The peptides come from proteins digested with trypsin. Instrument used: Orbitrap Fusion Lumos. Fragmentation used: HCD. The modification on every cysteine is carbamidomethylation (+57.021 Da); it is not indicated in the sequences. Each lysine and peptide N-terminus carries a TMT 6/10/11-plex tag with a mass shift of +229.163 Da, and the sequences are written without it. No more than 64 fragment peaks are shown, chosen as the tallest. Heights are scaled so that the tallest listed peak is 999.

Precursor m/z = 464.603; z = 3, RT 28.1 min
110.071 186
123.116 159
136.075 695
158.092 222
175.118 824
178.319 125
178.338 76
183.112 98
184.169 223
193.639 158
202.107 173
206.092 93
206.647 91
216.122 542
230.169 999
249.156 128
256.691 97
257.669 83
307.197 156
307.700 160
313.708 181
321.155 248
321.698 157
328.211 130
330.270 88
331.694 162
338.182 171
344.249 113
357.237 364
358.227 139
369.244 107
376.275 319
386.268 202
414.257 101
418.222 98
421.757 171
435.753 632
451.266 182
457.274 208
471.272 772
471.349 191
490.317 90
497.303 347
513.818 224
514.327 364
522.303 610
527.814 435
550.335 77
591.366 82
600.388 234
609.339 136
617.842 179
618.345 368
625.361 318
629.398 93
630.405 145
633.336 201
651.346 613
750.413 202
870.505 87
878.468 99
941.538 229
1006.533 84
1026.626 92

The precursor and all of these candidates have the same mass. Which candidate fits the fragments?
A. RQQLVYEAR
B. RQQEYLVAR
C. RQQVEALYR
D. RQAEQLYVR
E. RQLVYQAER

(C)
Count the b and y ions that match: 10 for A, 10 for B, 19 for C, 9 for D and 8 for E.

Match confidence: near certain
Marked peaks: 175.118 = y1, 338.182 = y2, 451.266 = y3, 522.303 = y4, 651.346 = y5, 750.413 = y6, 878.468 = y7, 1006.533 = y8, 386.268 = b1, 193.639 = b1 2+, 514.327 = b2, 257.669 = b2 2+, 321.698 = b3 2+, 870.505 = b5, 435.753 = b5 2+, 941.538 = b6, 471.272 = b6 2+, 527.814 = b7 2+, 609.339 = b8 2+, 158.092 = y1-NH3, 321.155 = y2-NH3, 633.336 = y5-H2O, 497.303 = b2-NH3, 249.156 = b2-NH3 2+, 625.361 = b3-NH3, 136.075 = imm(Y), 230.169 = whole tag